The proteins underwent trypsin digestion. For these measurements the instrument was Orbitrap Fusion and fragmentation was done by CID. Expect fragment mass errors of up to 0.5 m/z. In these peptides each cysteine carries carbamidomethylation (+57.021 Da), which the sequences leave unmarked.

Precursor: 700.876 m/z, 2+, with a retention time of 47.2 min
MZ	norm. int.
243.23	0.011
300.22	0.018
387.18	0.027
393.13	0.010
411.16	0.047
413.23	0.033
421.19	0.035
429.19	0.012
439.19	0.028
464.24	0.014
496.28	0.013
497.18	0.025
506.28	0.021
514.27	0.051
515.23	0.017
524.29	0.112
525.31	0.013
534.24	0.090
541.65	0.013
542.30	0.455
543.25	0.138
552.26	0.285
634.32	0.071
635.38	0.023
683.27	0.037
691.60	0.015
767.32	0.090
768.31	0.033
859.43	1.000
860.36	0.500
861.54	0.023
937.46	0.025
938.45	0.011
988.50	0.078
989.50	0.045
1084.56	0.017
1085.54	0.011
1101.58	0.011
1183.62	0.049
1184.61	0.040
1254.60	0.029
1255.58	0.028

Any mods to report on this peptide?
No modifications to list.

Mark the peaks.
y4+ (464.24) | y6+ +GL (634.32) | y9+ +PGA (859.43) | y10+ +E (988.50) | b4+ (413.23) | b5+ +E (542.30) | b8+ +PGA (767.32) | b10+ +GL (937.46) | b12+ +FV (1183.62) | b13+ +A (1254.60) | b5-H2O+ (524.29) | a5+ (514.27) | b5-H2O+ isotope (525.31) | b5+ isotope (543.25) | y6+ isotope (635.38) | b8+ isotope (768.31) | y9+ isotope (860.36) | b10+ isotope (938.45) | y10+ isotope (989.50) | b12+ isotope (1184.61) | b13+ isotope (1255.58)

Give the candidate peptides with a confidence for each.
GLELEPGAGLFVAQ
P(correct): 0.99
Other possibilities: n/a

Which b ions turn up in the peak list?
b4, b5, b8, b10, b12 and b13.